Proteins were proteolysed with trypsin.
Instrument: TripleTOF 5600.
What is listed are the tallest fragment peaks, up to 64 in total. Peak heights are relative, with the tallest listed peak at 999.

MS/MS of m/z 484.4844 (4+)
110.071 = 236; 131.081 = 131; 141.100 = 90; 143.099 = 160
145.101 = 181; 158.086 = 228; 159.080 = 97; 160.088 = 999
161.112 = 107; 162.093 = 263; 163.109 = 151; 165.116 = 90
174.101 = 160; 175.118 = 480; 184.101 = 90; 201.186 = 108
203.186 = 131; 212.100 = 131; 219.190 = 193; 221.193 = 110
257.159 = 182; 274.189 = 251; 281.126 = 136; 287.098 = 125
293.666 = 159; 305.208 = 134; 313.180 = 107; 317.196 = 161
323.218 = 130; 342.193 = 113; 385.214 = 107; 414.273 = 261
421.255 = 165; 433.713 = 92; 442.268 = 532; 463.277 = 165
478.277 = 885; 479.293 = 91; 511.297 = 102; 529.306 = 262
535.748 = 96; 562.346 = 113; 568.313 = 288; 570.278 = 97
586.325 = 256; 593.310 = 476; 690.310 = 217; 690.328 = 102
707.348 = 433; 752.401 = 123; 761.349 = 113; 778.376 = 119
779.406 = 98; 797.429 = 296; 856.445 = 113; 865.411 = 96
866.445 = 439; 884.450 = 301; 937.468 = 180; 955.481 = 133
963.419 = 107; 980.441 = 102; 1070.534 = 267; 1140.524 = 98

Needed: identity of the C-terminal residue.
That is arginine (R).

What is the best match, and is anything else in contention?
* [iTRAQ8plex]-HSGPNSADSANDGFVR [confident]

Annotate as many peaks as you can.
175.118 y1+ +R
274.189 y2+ +V
421.255 y3+ +F
478.277 y4+ +G
593.310 y5+ +D
707.348 y6+ +N
778.376 y7+ +A
865.411 y8+ +S
980.441 y9+ +D
442.268 b1+ +[iTRAQ8plex]-H
529.306 b2+ +S
586.325 b3+ +G
293.666 b3++
342.193 b4++ +P
797.429 b5+ +N
884.450 b6+ +S
955.481 b7+ +A
1070.534 b8+ +D
257.159 y2-NH3+
690.328 y6-NH3+
761.349 y7-NH3+
963.419 y9-NH3+
511.297 b2-H2O+
568.313 b3-H2O+
779.406 b5-H2O+
866.445 b6-H2O+
937.468 b7-H2O+
1140.524 b9-NH3+
570.278 b9-H2O++
414.273 a1+
287.098 internal-NDG
110.071 imm H

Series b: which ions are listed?
b1, b2, b3, b4, b5, b6, b7 and b8.

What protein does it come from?
Heterogeneous nuclear ribonucleoprotein F (Hnrnpf, Q9Z2X1), residues 99 to 114.

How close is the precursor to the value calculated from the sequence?
With a calculated m/z of 484.4869, the error comes to -5.2 ppm.

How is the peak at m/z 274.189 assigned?
At m/z 274.189 the ion is y2+, which denotes the last 2 residues (VR), charge 1+.